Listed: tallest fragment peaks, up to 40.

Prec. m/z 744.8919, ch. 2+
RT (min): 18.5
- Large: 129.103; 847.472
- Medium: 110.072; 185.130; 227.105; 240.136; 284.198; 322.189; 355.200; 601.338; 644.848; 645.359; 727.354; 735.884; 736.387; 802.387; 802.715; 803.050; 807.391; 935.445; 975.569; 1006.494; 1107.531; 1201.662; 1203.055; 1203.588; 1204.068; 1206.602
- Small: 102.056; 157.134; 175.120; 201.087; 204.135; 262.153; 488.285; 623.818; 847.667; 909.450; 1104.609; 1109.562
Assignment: EASPEKPVSLEFR
Certainty: 99%
Matched intensity: 46%; Backbone bonds with an ion: 7 of 12; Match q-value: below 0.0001; Taxon: Acididesulfobacillus acetoxydans; Precursor neutral mass: 1487.769 Da
Fragment matches: a(1) = 102.056, y(1) = 175.120, b(2) = 201.087, int PE = 227.105, y(2) = 322.189, int PEK = 355.200, y(8)^2+ = 488.285, y(10)^2+ = 601.338, y(11)^2+ = 644.848, prec-H2O^2+ = 735.884, prec-NH3^2+ = 736.387, y(7) = 847.472, y(8) = 975.569, y(9) = 1104.609, y(10) = 1201.662

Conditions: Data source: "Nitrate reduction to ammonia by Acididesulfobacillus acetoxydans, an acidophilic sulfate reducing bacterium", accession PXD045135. The material is from Acididesulfobacillus acetoxydans. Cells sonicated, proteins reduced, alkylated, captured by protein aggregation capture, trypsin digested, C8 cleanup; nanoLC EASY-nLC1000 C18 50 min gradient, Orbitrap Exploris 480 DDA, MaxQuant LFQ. Sample details: strain: DSM 29876; material: cells; medium: anoxic basal medium with glycerol and yeast extract; time: mid-exponential phase; treatment: nitrate as electron acceptor (20 mM nitrate). The proteins were cleaved with trypsin. Setup: Orbitrap Exploris 480, HCD.